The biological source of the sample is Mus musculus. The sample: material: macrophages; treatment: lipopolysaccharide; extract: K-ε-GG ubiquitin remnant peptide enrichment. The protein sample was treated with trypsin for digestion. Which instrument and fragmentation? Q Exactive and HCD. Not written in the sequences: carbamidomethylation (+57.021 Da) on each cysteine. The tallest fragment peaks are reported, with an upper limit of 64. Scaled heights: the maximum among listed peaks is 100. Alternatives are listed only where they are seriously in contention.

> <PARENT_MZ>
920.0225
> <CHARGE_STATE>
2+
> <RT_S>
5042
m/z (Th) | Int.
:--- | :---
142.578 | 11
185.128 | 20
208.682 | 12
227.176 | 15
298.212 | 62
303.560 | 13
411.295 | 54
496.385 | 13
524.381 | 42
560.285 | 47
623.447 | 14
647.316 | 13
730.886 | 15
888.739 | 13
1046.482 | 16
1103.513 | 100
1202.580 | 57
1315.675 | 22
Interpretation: ALLLLLVGGVDQSPQGMK
Assignment confidence: 99%
Chemical formula: C82H143N21O24S | Theoretical neutral mass: 1838.0336 Da | Precursor mass error: -1.7 ppm | Explained intensity: 85% | Bonds covered: 9 of 17 | From protein: DNA replication licensing factor MCM7 (Mcm7, Q61881) | Protein positions: 353-370 | Taxon: Mus musculus | Neutral mass: 1838.030 Da
Peak labels:
185.128,b2
227.176,internal LL
298.212,b3
411.295,b4
496.385,a5
524.381,b5
560.285,y5
647.316,y6
1046.482,y10
1103.513,y11
1202.580,y12
1315.675,y13